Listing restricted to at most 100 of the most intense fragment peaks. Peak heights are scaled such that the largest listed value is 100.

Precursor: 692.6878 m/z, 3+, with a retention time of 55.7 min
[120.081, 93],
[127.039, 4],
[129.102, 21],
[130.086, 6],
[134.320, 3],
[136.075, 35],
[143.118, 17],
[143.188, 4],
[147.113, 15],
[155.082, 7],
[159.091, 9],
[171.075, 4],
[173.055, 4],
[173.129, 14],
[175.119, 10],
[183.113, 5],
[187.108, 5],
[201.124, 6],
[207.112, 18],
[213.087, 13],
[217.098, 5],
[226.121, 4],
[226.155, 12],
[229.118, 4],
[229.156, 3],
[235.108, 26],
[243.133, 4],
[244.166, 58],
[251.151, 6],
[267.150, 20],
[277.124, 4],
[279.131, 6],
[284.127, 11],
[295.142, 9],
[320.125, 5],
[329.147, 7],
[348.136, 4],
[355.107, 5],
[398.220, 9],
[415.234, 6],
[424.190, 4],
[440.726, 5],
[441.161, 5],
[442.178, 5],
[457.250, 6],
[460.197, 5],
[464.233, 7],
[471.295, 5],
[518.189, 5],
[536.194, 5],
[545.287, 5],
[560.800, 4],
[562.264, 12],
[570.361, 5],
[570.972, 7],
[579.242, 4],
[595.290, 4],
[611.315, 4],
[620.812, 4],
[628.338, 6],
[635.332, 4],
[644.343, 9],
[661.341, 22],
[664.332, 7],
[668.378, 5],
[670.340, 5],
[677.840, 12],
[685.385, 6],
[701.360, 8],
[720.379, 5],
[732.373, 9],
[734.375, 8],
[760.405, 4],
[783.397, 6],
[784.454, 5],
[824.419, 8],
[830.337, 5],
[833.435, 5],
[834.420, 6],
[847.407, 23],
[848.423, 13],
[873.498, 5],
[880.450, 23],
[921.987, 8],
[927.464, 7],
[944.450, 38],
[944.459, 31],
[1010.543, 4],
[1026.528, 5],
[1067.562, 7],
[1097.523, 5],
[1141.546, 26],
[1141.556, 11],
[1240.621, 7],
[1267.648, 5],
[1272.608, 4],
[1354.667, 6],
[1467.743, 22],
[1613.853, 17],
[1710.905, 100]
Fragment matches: 1710.905 (y16) | 120.081 (immonium F) | 244.166 (y2) | 235.108 (b2) | 880.450 (b8) | 129.102 (y1-H2O) | 207.112 (a2) | 1613.853 (y15) | 147.113 (y1) | 226.155 (y2-H2O) | 644.343 (internal PGFK[Methyl]AE) | 329.147 (internal DVN) | 1067.562 (y10) | 570.972 (y16+++) | 130.086 (y1-NH3) | 685.385 (y6) | 457.250 (y8++) | 1267.648 (y12) | 784.454 (y7) | 217.098 (b2-H2O) | 471.295 (y4) | 440.726 (b8++) | 570.361 (y5) | 1010.543 (y9) | 348.136 (b3-H2O)
Candidate peptides:
* FSMPGFK[Methyl]AEGPEVDVNLPK (85%)
* something unlisted (15%)
PTMs: methylation on K7; Theoretical neutral mass: 2075.0398 Da; Precursor error: +0.9 ppm; Share of listed intensity explained: 42%; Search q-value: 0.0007; Taxon: Homo sapiens; Precursor neutral mass: 2075.042 Da; Order not fixed by the main ion series: F1-S2, G5-K7, N16-L17

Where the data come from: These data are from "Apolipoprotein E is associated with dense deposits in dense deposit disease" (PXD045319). The sample was sourced from Homo sapiens. Sample details: material: laser-microdissected glomeruli (FFPE kidney biopsy). Protein digestion was performed with trypsin.